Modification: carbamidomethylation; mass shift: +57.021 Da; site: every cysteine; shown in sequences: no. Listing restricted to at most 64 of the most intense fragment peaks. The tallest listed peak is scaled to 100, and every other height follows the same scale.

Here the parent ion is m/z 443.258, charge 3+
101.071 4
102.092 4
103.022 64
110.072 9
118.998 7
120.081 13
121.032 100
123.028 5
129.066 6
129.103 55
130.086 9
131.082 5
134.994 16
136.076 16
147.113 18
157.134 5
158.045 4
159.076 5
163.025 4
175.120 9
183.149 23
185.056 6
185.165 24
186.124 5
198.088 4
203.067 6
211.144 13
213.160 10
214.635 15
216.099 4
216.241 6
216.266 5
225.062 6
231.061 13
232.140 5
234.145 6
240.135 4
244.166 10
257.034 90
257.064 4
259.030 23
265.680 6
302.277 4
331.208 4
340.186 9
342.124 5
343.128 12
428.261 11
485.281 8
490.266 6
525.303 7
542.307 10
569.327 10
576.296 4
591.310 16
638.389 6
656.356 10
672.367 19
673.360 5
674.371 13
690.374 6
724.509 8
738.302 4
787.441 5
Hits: {"GKPLEIVTNAASK": "90%"}
Modifications: none | Calculated mass: 1326.7507 Da | Bonds covered: 7 of 12 | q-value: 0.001 | Protein: Heat shock protein 70 (Hsp, D7FLE9) | Location: 50-62 | Taxon: Ectocarpus siliculosus
Matched peaks:
- 129.10: y_1-H2O
- 672.37: y_7-H2O
- 147.11: y_1
- 591.31: y_6
- 130.09: y_1-NH3
- 525.30: b_5
- 234.15: y_2
- 638.39: b_6
- 690.37: y_7
- 490.27: y_5
- 186.12: b_2
- 673.36: y_7-NH3

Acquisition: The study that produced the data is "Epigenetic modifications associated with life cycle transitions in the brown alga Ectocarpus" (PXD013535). Material from Ectocarpus siliculosus was analysed. Recorded for this sample: strain: Ec32; material: histones from isolated nuclei; extract: acid-extracted histones, SDS-PAGE gel band, protease digest. The proteins were cleaved with trypsin. Run on Q Exactive HF-X, fragmented with HCD.